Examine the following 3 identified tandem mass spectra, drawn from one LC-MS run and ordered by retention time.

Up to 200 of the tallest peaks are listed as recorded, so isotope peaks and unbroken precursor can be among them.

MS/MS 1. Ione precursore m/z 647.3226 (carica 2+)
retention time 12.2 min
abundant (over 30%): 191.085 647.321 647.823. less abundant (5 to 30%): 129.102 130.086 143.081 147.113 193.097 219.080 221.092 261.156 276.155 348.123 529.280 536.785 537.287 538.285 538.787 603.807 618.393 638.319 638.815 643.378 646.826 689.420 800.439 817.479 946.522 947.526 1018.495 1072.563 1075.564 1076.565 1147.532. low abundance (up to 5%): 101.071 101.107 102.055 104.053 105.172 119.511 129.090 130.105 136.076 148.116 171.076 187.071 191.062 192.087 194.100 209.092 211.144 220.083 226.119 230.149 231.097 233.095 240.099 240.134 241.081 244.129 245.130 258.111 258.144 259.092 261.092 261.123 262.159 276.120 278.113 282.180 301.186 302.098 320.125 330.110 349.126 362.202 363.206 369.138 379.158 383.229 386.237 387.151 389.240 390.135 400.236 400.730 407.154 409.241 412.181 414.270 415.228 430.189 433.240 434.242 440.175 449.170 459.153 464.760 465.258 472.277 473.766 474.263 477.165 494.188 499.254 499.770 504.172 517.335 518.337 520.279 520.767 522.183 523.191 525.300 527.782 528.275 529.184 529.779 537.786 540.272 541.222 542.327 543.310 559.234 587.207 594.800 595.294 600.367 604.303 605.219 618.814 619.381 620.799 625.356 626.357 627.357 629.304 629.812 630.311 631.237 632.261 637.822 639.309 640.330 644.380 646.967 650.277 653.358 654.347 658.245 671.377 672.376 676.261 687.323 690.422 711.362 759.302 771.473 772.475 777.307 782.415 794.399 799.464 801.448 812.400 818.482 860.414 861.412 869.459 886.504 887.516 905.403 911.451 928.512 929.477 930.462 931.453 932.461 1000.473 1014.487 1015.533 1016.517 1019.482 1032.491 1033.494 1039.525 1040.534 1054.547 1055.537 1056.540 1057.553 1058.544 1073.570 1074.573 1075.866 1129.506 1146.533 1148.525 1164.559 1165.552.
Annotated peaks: 101.071 [imm. Q]; 101.107 [imm. K]; 102.055 [imm. E]; 104.053 [imm. M]; 129.102 [y1-H2O]; 130.086 [y1-NH3]; 130.105 [y1-H2O 13C]; 147.113 [y1]; 148.116 [y1 13C]; 191.085 [a2]; 192.087 [a2 13C]; 219.080 [b2]; 220.083 [b2 13C]; 230.149 [int(TK)]; 231.097 [int(EE-CO)]; 233.095 [int(ME-CO)]; 240.099 [int(EQ-H2O)]; 241.081 [int(EE-H2O)]; 258.111 [int(EQ)]; 258.144 [y2-H2O]; 259.092 [int(EE)]; 261.092 [int(ME)]; 276.155 [y2]; 301.186 [int(ATK)]; 320.125 [a3]; 330.110 [b3-H2O]; 348.123 [b3]; 349.126 [b3 13C]; 369.138 [int(EEQ-H2O)]; 387.151 [int(EEQ)]; 389.240 [y3]; 390.135 [int(MEE)]; 400.236 [y7-H2O²⁺]; 400.730 [y7-NH3²⁺]; 409.241 [y7²⁺]; 414.270 [int(ATKI)]; 449.170 [a4]; 459.153 [b4-H2O]; 464.760 [y8-H2O²⁺]; 465.258 [y8-H2O²⁺ 13C]; 472.277 [int(TKIE)]; 473.766 [y8²⁺]; 477.165 [b4]; 517.335 [y4]; 518.337 [y4 13C]; 529.280 [y9-H2O²⁺]; 529.779 [y9-H2O²⁺ 13C]; 538.285 [y9²⁺]; 538.787 [y9²⁺ 13C]; 594.800 [y10-H2O²⁺]; 595.294 [y10-NH3²⁺]; 600.367 [y5-H2O]; 603.807 [y10²⁺]; 604.303 [y10²⁺ 13C]; 605.219 [b5]; 638.319 [prec-H2O²⁺]; 638.815 [prec-H2O²⁺ 13C]; 647.321 [prec²⁺]; 647.823 [prec²⁺ 13C]; 658.245 [b6-H2O]; 676.261 [b6]; 689.420 [y6]; 690.422 [y6 13C]; 759.302 [b7-H2O]; 777.307 [b7]; 799.464 [y7-H2O]; 817.479 [y7]; 818.482 [y7 13C]; 905.403 [b8]; 928.512 [y8-H2O]; 946.522 [y8]; 947.526 [y8 13C]; 1000.473 [b9-H2O]; 1018.495 [b9]; 1057.553 [y9-H2O]; 1075.564 [y9]; 1076.565 [y9 13C]; 1147.532 [b10]; 1148.525 [b10 13C]
Rank 1: SMEEQATKIEK
Match confidence: 0.99
Calculated mass: 1292.6282 Da | Cleavages seen: 10 of 10 | Measured neutral mass: 1292.631 Da

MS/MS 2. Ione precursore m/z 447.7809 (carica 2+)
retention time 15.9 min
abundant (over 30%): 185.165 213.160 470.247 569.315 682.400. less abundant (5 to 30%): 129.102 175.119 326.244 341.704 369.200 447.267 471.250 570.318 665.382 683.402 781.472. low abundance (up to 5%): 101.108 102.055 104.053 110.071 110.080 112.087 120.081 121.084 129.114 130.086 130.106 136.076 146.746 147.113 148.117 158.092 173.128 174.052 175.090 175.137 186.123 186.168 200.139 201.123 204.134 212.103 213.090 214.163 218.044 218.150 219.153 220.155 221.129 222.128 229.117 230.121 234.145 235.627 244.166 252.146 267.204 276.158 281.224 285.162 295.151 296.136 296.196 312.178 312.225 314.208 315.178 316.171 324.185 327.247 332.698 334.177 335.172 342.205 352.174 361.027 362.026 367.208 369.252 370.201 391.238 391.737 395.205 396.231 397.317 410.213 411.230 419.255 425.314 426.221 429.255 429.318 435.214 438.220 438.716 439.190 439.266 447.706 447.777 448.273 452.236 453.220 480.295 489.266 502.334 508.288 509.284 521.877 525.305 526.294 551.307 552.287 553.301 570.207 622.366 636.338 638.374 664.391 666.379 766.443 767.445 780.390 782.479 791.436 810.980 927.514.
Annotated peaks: 110.071 [imm. H]; 112.087 [imm. R-NH3]; 129.114 [imm. R]; 158.092 [y1-NH3]; 173.128 [int(VT-CO)]; 175.119 [y1]; 185.165 [a2]; 186.168 [a2 13C]; 201.123 [int(VT)]; 213.160 [b2]; 214.163 [b2 13C]; 235.627 [y4²⁺]; 276.158 [y5-H2O²⁺]; 285.162 [y5²⁺]; 295.151 [y2-NH3]; 296.136 [int(TGH)]; 296.196 [int(LVT-H2O)]; 312.178 [y2]; 314.208 [int(LVT)]; 326.244 [b3]; 327.247 [b3 13C]; 332.698 [y6-H2O²⁺]; 341.704 [y6²⁺]; 342.205 [y6²⁺ 13C]; 352.174 [y3-NH3]; 369.200 [y3]; 370.201 [y3 13C]; 391.238 [y7²⁺]; 391.737 [y7²⁺ 13C]; 395.205 [int(VTGH)]; 397.317 [a4]; 425.314 [b4]; 439.266 [prec-NH3²⁺]; 447.777 [prec²⁺]; 452.236 [y4-H2O]; 453.220 [y4-NH3]; 470.247 [y4]; 471.250 [y4 13C]; 551.307 [y5-H2O]; 552.287 [y5-NH3]; 569.315 [y5]; 570.318 [y5 13C]; 664.391 [y6-H2O]; 682.400 [y6]; 683.402 [y6 13C]; 781.472 [y7]; 782.479 [y7 13C]
Rank 1: LVLVTGHR
Match confidence: 0.99
Calculated mass: 893.5447 Da | Cleavages seen: 7 of 7 | Measured neutral mass: 893.547 Da

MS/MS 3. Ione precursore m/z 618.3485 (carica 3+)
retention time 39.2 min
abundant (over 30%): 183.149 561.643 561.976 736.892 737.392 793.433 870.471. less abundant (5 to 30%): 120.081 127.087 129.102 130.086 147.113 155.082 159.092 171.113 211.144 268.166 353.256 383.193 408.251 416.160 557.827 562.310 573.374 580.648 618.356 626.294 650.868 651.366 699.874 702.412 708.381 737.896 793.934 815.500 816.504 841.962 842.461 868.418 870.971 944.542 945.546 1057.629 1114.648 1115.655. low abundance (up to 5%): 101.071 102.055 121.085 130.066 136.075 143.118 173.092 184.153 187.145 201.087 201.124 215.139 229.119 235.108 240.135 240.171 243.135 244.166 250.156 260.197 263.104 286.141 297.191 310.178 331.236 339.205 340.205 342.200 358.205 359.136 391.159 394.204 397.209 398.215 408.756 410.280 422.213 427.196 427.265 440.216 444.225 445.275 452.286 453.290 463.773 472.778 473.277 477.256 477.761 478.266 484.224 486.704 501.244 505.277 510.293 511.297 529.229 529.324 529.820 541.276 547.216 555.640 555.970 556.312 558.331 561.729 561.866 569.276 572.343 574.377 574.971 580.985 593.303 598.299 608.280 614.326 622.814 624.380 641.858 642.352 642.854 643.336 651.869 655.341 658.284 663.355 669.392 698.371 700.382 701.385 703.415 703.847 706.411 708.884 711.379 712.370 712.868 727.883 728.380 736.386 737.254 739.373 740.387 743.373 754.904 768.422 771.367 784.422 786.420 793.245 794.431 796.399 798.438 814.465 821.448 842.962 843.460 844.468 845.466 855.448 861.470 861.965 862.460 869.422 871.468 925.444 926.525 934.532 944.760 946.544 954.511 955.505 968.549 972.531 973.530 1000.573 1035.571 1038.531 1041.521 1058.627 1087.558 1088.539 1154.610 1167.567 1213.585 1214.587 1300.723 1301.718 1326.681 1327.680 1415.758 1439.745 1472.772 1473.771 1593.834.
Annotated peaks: 102.055 [imm. E]; 127.087 [int(GP-CO)]; 129.102 [y1-H2O]; 130.086 [y1-NH3]; 143.118 [a2]; 147.113 [y1]; 155.082 [int(GP)]; 159.092 [imm. W]; 171.113 [b2]; 183.149 [int(PI-CO)]; 184.153 [int(PI-CO) 13C]; 211.144 [int(PI)]; 215.139 [int(LE-CO)]; 240.171 [a3]; 243.135 [int(LE)]; 250.156 [b3-H2O]; 260.197 [y2]; 268.166 [b3]; 286.141 [int(IGD)]; 331.236 [y3]; 359.136 [int(GDW)]; 383.193 [int(PIGD)]; 408.251 [y7²⁺]; 408.756 [y7²⁺ 13C]; 416.160 [int(GDWG)]; 427.265 [y4-H2O]; 445.275 [y4]; 463.773 [y8-H2O²⁺]; 472.778 [y8²⁺]; 473.277 [y8²⁺ 13C]; 557.827 [y10²⁺]; 558.331 [y10²⁺ 13C]; 561.643 [y15³⁺]; 561.976 [y15³⁺ 13C]; 562.310 [y15³⁺ 13C2]; 569.276 [int(PIGDW)]; 573.374 [y5]; 574.377 [y5 13C]; 580.648 [y16³⁺]; 580.985 [y16³⁺ 13C]; 626.294 [int(PIGDWG)]; 641.858 [y11-H2O²⁺]; 642.352 [y11-NH3²⁺]; 642.854 [y11-NH3²⁺ 13C]; 650.868 [y11²⁺]; 651.366 [y11²⁺ 13C]; 651.869 [y11²⁺ 13C2]; 699.874 [y12-NH3²⁺]; 700.382 [y12-NH3²⁺ 13C]; 702.412 [y6]; 703.415 [y6 13C]; 708.381 [y12²⁺]; 708.884 [y12²⁺ 13C]; 711.379 [a7]; 727.883 [y13-H2O²⁺]; 728.380 [y13-NH3²⁺]; 736.892 [y13²⁺]; 737.392 [y13²⁺ 13C]; 737.896 [y13²⁺ 13C2]; 739.373 [b7]; 784.422 [y14-H2O²⁺]; 793.433 [y14²⁺]; 793.934 [y14²⁺ 13C]; 794.431 [y14²⁺ 13C2]; 796.399 [b8]; 815.500 [y7]; 816.504 [y7 13C]; 841.962 [y15²⁺]; 842.461 [y15²⁺ 13C]; 842.962 [y15²⁺ 13C2]; 843.460 [y15²⁺ 13C3]; 861.470 [y16-H2O²⁺]; 861.965 [y16-H2O²⁺ 13C]; 862.460 [y16-H2O²⁺ 13C2]; 870.471 [y16²⁺]; 870.971 [y16²⁺ 13C]; 871.468 [y16²⁺ 13C2]; 926.525 [y8-H2O]; 944.542 [y8]; 945.546 [y8 13C]; 946.544 [y8 13C2]; 1038.531 [b10]; 1057.629 [y9]; 1058.627 [y9 13C]; 1114.648 [y10]; 1115.655 [y10 13C]; 1300.723 [y11]; 1301.718 [y11 13C]; 1415.758 [y12]; 1472.772 [y13]; 1473.771 [y13 13C]; 1593.834 [b15]
Rank 1: LGPIGDWGLEIEKNAIK
Match confidence: 0.99
Calculated mass: 1852.0094 Da | Cleavages seen: 16 of 16 | Measured neutral mass: 1852.024 Da

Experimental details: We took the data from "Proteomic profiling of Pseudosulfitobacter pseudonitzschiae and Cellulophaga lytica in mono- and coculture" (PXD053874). Species listed for the study: Cellulophaga lytica and Pseudosulfitobacter pseudonitzschiae. The sample: material: cells from agar colonies; medium: RMAR agar (1.2% agar). Enzymatic digestion was performed using trypsin. Fragment spectra were generated by HCD and measured on Orbitrap Exploris 480.